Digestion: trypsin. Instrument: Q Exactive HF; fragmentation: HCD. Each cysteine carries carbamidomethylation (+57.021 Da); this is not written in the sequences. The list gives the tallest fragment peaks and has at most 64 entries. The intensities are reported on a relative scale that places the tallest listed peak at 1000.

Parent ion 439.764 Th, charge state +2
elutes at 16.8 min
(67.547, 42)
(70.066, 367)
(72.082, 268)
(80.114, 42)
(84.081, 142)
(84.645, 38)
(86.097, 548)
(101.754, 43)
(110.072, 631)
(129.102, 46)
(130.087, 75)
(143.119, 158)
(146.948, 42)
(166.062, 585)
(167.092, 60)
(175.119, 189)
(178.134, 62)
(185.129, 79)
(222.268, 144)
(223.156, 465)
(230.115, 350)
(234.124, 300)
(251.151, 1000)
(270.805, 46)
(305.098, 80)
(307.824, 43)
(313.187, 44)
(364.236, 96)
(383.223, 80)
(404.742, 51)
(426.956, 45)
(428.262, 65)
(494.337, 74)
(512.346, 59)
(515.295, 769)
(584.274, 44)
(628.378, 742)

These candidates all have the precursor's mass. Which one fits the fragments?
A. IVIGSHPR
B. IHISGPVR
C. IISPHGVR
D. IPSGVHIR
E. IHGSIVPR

Which one? B, IHISGPVR.

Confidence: 99%
Ion assignments: 70.066: Imm-P; 72.082: Imm-V; 86.097: Imm-L/I; 110.072: Imm-H; 175.119: y_1; 223.156: a_2; 251.151: b_2; 364.236: b_3; 383.223: y_7++; 428.262: y_4; 515.295: y_5; 628.378: y_6